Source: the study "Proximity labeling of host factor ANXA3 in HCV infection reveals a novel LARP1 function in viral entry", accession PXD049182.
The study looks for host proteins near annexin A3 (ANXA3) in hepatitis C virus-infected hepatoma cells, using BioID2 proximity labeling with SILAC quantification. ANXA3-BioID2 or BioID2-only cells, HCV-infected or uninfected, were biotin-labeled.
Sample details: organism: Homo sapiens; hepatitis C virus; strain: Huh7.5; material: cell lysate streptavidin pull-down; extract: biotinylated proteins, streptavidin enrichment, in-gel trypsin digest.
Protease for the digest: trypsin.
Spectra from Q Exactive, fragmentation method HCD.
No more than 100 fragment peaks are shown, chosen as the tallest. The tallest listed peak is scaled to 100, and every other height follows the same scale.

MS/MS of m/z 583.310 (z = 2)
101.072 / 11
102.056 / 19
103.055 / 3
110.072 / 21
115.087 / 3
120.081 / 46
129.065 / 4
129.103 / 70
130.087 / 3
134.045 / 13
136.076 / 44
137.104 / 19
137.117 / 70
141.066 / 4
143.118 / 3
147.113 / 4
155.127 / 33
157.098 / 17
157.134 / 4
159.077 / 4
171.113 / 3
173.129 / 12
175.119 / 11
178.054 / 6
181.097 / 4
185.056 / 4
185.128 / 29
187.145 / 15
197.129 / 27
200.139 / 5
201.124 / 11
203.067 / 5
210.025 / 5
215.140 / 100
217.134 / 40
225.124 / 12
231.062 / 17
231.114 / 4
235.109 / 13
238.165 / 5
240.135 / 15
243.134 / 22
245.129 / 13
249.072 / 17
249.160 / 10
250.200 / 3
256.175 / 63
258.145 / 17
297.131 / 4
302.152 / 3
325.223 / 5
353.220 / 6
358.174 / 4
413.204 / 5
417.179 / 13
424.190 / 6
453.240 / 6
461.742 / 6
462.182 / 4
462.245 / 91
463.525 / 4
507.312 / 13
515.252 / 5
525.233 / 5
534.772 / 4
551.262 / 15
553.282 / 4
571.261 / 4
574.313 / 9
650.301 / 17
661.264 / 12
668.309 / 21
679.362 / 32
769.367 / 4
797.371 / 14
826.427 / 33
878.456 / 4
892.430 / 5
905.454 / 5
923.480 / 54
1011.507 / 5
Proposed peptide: ELPFGDK(+8)DTK(+8)
Confidence in the match: 0.99
Molecular formula: C39[13C]12H80N8[15N]4O18 | Share of listed intensity explained: 52% | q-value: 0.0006 | Precursor neutral mass: 1164.605 Da | Residues whose order the peaks leave open: E1-L2, G5-D6, K7-D8
What each peak is: y1 155.127; y2 256.175; y4 507.312; y6 679.362; y7 826.427; y8 923.480; y8(2+) 462.245; b2 243.134; y1-H2O 137.117; y2-H2O 238.165; y8-H2O(2+) 453.240; b2-H2O 225.124; b8-H2O 892.430; a1 102.056; a2 215.140; internal PF-CO 217.134; internal PF 245.129; internal PFG 302.152; internal PFGD 417.179; internal GDK(+8)D 424.190; Imm-F 120.081